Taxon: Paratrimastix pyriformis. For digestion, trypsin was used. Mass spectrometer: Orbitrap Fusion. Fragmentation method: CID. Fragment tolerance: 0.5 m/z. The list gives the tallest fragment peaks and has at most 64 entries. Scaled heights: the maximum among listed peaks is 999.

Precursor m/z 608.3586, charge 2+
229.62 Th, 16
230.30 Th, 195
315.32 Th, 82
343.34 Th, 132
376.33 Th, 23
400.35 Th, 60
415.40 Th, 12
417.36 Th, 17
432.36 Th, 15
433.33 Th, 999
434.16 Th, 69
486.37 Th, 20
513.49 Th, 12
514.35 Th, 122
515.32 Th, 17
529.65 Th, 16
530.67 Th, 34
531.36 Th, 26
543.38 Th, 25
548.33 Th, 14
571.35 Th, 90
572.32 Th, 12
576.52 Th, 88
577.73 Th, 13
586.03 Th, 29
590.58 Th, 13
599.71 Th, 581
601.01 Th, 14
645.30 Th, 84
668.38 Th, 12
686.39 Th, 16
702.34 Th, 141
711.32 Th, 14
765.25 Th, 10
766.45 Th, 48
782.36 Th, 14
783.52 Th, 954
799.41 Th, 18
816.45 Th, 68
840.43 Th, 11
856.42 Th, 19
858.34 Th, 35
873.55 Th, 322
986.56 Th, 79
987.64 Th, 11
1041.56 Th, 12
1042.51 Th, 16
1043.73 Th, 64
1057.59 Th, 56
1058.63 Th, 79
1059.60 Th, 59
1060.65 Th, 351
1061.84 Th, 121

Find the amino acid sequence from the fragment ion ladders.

From precursor m/z 608.3586 and charge 2+, the neutral mass comes to 1214.703 Da.

The y-ion series, read from the C-terminus, with a start of 19.018 (water plus a proton):
y1 376.33: +357.31 = K(+229.16)
y2 433.33: +57.00 = G
y3 548.33: +115.00 = D
y4 645.30: +96.97 = P
y5 702.34: +57.04 = G
y6 816.45: +114.11 = N
y7 873.55: +57.10 = G
Difference between MH+ and the last y ion: 342.16 = L/I with the terminal +229.16

b ladder as read from the N-terminus, with a proton (1.007) as the base:
b1 343.34: +342.33 = L/I with the terminal +229.16
b2 400.35: +57.01 = G
b3 514.35: +114.00 = N
b4 571.35: +57.00 = G
b5 668.38: +97.03 = P
b6 783.52: +115.14 = D
b7 840.43: +56.91 = G
End of the b ladder to MH+ - H2O: 357.27 = K(+229.16)

Peptide match (tmt)-IGNGPDGK(tmt); calc. mass 1214.702 Da. The masses do not tell L from I, so that choice is not read from the ladders.

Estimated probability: 0.99
Annotation: {"315.32": "a1", "343.34": "b1", "376.33": "y1", "400.35": "b2", "433.33": "y2", "434.16": "y2 iso1", "486.37": "a3", "514.35": "b3", "515.32": "b3 iso1", "531.36": "y3-NH3", "543.38": "a4", "548.33": "y3", "571.35": "b4", "572.32": "b4 iso1", "599.71": "prec-H2O++", "645.30": "y4", "668.38": "b5", "702.34": "y5", "766.45": "b6-NH3", "783.52": "b6", "816.45": "y6", "840.43": "b7", "873.55": "y7"}